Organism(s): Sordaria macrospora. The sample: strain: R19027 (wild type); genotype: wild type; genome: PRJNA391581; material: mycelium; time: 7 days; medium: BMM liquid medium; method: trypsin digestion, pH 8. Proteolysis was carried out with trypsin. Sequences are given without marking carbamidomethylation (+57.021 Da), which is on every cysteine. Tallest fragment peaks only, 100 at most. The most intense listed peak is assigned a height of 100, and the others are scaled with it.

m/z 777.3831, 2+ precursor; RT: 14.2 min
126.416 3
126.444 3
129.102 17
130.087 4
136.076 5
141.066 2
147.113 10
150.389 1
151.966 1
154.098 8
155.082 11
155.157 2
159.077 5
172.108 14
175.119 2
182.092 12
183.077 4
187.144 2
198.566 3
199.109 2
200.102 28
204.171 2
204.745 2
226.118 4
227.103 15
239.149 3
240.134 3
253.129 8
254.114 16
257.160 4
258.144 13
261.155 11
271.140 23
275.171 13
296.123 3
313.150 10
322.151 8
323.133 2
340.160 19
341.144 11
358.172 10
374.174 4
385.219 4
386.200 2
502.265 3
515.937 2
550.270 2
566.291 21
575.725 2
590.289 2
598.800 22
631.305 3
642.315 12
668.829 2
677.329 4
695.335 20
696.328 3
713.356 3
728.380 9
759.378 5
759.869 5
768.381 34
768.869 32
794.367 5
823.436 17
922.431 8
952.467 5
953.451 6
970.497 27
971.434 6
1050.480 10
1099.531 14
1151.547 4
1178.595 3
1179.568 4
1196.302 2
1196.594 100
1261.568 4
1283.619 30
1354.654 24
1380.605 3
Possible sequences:
* QAASPEFKEYQQK (very strong, 99%)
PTMs: none
Intensity explained: 81%
Precursor neutral mass: 1552.752 Da
Stretches of unproven order: none
Marked peaks: 1196.594 -> y9, 768.381 -> parent-18^2+, 768.869 -> parent-17^2+, 1283.619 -> y10, 200.102 -> b2, 970.497 -> y7, 1354.654 -> y11, 271.140 -> b3, 598.800 -> y9^2+, 566.291 -> y4, 695.335 -> y5, 340.160 -> b4-18, 129.102 -> y1-18, 823.436 -> y6, 254.114 -> b3-17, 227.103 -> int PE, 1099.531 -> y8, 172.108 -> a2, 258.144 -> y2-17, 275.171 -> y2, 642.315 -> y10^2+, 182.092 -> b2-18, 341.144 -> b4-17, 358.172 -> b4, 147.113 -> y1, 253.129 -> b3-18, 971.434 -> b9-17, 136.076 -> immonium Y, 159.077 -> int AS, 794.367 -> int PEFKEY, 385.219 -> y3-18, 257.160 -> y2-18, 130.087 -> y1-17, 183.077 -> b2-17, 677.329 -> y5-18, 1179.568 -> y9-17, 1261.568 -> b11-18, 1151.547 -> b10, 713.356 -> y12^2+, 502.265 -> int PEFK, 1178.595 -> y9-18, 631.305 -> int PEFKE, 590.289 -> y9-17^2+, 199.109 -> int PE-28, 386.200 -> y3-17, 550.270 -> y8^2+, 668.829 -> y11-18^2+, 141.066 -> int AS-18